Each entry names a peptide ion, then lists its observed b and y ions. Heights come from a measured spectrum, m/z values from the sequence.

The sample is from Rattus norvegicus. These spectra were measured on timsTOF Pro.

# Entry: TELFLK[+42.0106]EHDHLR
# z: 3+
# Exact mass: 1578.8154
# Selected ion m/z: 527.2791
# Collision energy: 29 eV
Peak m/z,int %,ion
231.098,28.25,b2
288.203,22.22,y2
425.262,9.72,y3
452.245,18.05,b7^2+
488.752,27.78,y7^2+
540.289,30.57,y4
545.294,34.25,y8^2+
618.828,24.54,y9^2+
675.370,100.00,y10^2+
677.348,38.43,y5
739.891,33.33,y11^2+
806.390,18.52,y6
976.496,9.26,y7

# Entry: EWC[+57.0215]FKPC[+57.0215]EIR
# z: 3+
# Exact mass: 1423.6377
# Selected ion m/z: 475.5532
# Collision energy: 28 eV
Peak m/z,int %,ion
288.203,10.61,y2
316.129,16.89,b2
337.668,13.16,y5^2+
401.716,15.52,y6^2+
417.246,14.73,y3
555.265,41.65,y8^2+
577.276,15.52,y4
674.329,100.00,y5
802.424,25.54,y6
949.492,10.61,y7

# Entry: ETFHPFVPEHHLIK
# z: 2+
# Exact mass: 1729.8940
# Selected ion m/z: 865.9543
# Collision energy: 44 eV
Peak m/z,int %,ion
373.281,46.19,y3
510.340,33.54,y4
515.225,55.08,b4
612.278,10.76,b5
759.346,58.84,b6
858.414,13.93,b7
873.494,100.00,y7
1216.684,46.19,y10

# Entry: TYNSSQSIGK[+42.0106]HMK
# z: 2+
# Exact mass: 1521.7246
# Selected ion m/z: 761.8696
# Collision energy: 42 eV
Peak m/z,int %,ion
265.118,56.05,b2
278.153,70.70,y2
379.161,100.00,b3
415.212,54.15,y3
466.193,40.77,b4
553.225,13.38,b5
585.318,23.57,y4
642.339,92.33,y5
681.284,31.20,b6
755.423,36.30,y6
768.316,32.50,b7
842.455,62.40,y7
881.400,43.95,b8
938.421,26.76,b9
970.514,69.43,y8
1057.546,73.88,y9
1108.527,28.03,b10
1144.578,50.34,y10
1258.621,33.76,y11

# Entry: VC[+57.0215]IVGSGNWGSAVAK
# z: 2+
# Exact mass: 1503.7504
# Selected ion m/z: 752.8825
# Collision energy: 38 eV
Peak m/z,int %,ion
218.150,48.66,y2
260.106,100.00,b2
317.218,39.99,y3
373.190,88.67,b3
472.259,45.41,b4
475.287,16.76,y5
529.280,36.21,b5
532.309,47.56,y6
616.312,20.00,b6
718.388,30.27,y7
832.431,19.46,y8
889.453,44.34,y9
973.456,20.00,b9
976.485,31.88,y10
1033.506,88.67,y11
1132.575,35.13,y12
1245.659,12.43,y13
1287.615,33.52,b13